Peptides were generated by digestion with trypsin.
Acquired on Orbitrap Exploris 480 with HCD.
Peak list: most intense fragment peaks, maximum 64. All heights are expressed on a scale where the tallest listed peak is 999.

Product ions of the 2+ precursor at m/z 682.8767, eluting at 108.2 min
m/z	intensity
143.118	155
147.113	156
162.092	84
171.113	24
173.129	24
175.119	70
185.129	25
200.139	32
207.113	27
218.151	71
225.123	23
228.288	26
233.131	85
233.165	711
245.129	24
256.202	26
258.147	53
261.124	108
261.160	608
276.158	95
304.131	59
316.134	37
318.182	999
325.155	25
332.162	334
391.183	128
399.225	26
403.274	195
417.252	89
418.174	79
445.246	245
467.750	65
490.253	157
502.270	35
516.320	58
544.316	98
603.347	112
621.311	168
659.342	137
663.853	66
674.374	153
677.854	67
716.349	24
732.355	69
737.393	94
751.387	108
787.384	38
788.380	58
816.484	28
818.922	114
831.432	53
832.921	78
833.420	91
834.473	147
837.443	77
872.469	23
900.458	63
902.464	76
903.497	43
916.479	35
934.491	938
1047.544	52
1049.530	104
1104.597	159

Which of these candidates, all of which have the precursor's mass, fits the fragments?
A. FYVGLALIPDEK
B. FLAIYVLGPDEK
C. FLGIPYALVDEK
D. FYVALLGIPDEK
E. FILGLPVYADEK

The peptide is FLGIPYALVDEK (C). Tally of matched b and y ions: 3 for A, 5 for B, 11 for C, 3 for D and 7 for E.

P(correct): 99%
Peak identities: y1 (147.11); y2 (276.16); y3 (391.18); y4 (490.25); y6 (674.37); y7 (837.44); y8 (934.49); y8^2+ (467.75); y10 (1104.60); b2 (261.16); b3 (318.18); y2-H2O (258.15); y8-H2O (916.48); a2 (233.17); int. LG-CO (143.12); int. LG (171.11); int. AL (185.13); int. PY-CO (233.13); int. PY (261.12); int. PYA (332.16); int. ALVD (399.23); int. IPYA (445.25); int. PYALV (544.32); int. PYALVD (659.34)